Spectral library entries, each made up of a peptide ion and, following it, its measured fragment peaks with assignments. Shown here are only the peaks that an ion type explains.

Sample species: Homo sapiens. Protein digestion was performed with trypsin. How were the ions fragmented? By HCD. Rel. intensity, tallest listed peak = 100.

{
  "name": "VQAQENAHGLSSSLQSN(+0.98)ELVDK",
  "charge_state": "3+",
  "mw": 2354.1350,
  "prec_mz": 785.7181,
  "ions": [[129.102,10,"y1-H2O"],[147.113,12,"y1"],[200.103,9,"internal-QA"],[200.140,9,"a2"],[211.108,40,"b2-NH3"],[228.134,100,"b2"],[262.140,34,"y2"],[299.171,19,"b3"],[361.208,14,"y3"],[458.224,9,"y8-H2O²⁺"],[474.292,25,"y4"],[603.337,37,"y5"],[646.305,9,"b13-H2O²⁺"],[718.361,29,"y6"],[805.393,50,"y7"],[807.904,8,"y15²⁺"],[808.403,10,"y15²⁺+i"],[900.432,7,"y17²⁺"],[916.424,34,"y8-NH3"],[933.452,25,"y8"],[956.453,9,"y18-NH3²⁺"],[1020.488,18,"y19-NH3²⁺"],[1028.996,10,"y19²⁺"],[1029.495,17,"y19²⁺+i"],[1047.505,14,"b20²⁺"],[1055.509,9,"y20-H2O²⁺"],[1056.001,18,"y20-NH3²⁺"],[1064.512,83,"y20²⁺"],[1120.025,9,"y21-NH3²⁺"],[1133.567,10,"y10"],[1220.592,7,"y11"],[1307.633,22,"y12"],[1422.694,6,"b14"],[1477.729,15,"y14"]]
}
Confidence: very high

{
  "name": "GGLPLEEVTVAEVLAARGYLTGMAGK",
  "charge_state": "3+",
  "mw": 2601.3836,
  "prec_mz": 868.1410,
  "ions": [[129.103,8,"y1-H2O"],[136.077,9,"Imm-Y"],[147.114,7,"y1"],[204.136,12,"y2"],[228.137,11,"b3"],[275.172,11,"y3"],[297.197,9,"a4"],[325.191,7,"b4"],[340.189,34,"internal-PLE"],[358.164,11,"internal-EEV"],[463.235,14,"y5"],[469.233,55,"internal-PLEE"],[564.287,12,"y6"],[568.304,11,"internal-PLEEV"],[792.434,11,"y23³⁺"],[804.437,11,"y16²⁺"],[853.971,10,"y17²⁺"],[904.491,54,"y18²⁺"],[904.998,100,"y18²⁺+i"],[954.034,40,"y19²⁺"],[1018.556,39,"y20²⁺"],[1083.085,67,"y21²⁺"],[1139.612,15,"y22²⁺"],[1140.122,33,"y22²⁺+i"],[1188.148,11,"y23²⁺"],[1607.873,15,"y16"]]
}
Confidence: very high

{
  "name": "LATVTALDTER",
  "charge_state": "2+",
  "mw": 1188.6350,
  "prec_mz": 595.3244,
  "ions": [[157.133,15,"a2"],[173.092,5,"internal-AT"],[173.128,17,"internal-TV-CO"],[175.119,7,"y1"],[183.112,3,"internal-TV-H2O"],[185.128,19,"b2"],[201.123,7,"internal-TV"],[268.165,23,"b3-H2O"],[284.160,3,"internal-TVT-H2O"],[286.176,15,"b3"],[302.171,2,"internal-TVT"],[304.161,2,"y2"],[367.234,7,"b4-H2O"],[373.207,2,"internal-ATVT"],[405.209,16,"y3"],[468.281,3,"b5-H2O"],[494.256,14,"y9-H2O²⁺"],[520.236,15,"y4"],[529.777,4,"y10-H2O²⁺"],[586.318,3,"p-H2O²⁺"],[633.319,25,"y5"],[704.356,34,"y6"],[787.393,2,"y7-H2O"],[805.403,100,"y7"],[904.471,24,"y8"],[987.508,3,"y9-H2O"],[1005.519,30,"y9"],[1076.557,8,"y10"]]
}
Confidence: very high